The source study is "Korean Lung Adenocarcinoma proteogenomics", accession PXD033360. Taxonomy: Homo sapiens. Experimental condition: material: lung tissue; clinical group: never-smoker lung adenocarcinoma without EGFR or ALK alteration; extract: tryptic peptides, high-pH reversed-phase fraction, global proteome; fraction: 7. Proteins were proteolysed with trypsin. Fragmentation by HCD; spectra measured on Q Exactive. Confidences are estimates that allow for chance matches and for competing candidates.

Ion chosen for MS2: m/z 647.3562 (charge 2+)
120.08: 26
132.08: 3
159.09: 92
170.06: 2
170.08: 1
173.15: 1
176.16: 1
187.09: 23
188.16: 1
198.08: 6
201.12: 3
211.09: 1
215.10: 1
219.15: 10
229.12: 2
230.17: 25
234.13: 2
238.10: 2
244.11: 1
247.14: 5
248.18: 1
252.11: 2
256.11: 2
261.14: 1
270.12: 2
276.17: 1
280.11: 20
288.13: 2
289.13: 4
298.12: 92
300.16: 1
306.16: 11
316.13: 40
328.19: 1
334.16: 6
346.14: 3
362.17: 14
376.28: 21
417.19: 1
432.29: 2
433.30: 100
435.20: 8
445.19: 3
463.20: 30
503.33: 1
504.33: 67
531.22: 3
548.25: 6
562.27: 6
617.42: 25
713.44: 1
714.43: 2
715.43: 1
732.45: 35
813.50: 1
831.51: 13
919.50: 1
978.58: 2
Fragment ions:
| m/z | ion |
|---|---|
| 120.08 | imm(F) |
| 159.09 | imm(W) |
| 201.12 | int DL-CO |
| 215.10 | int VD |
| 219.15 | int FV-CO |
| 229.12 | int DL |
| 230.17 | tag ion |
| 247.14 | int FV |
| 288.13 | a2 |
| 298.12 | b2-H2O |
| 300.16 | int DLA |
| 306.16 | int WF-CO |
| 316.13 | b2 |
| 328.19 | int VDL |
| 334.16 | int WF |
| 362.17 | int FVD |
| 376.28 | y1 |
| 433.30 | y2 |
| 435.20 | a3 |
| 445.19 | b3-H2O |
| 463.20 | b3 |
| 504.33 | y3 |
| 548.25 | int WFVD |
| 562.27 | b4 |
| 617.42 | y4 |
| 714.43 | y5-H2O |
| 732.45 | y5 |
| 813.50 | y6-H2O |
| 831.51 | y6 |
| 978.58 | y7 |
Best match: (+42.01)-SWFVDLAGK(+229.16)
Reliability: 99%
Lower-ranked matches: n/a
PTMs: acetylation on the N-terminus and a TMT 6/10/11-plex tag on K9; Molecular formula: C59[13C]4H93N12[15N]O16; Bond coverage: 7 of 8; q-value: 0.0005; Measured neutral mass: 1292.698 Da; Order not fixed by the main ion series: S1-W2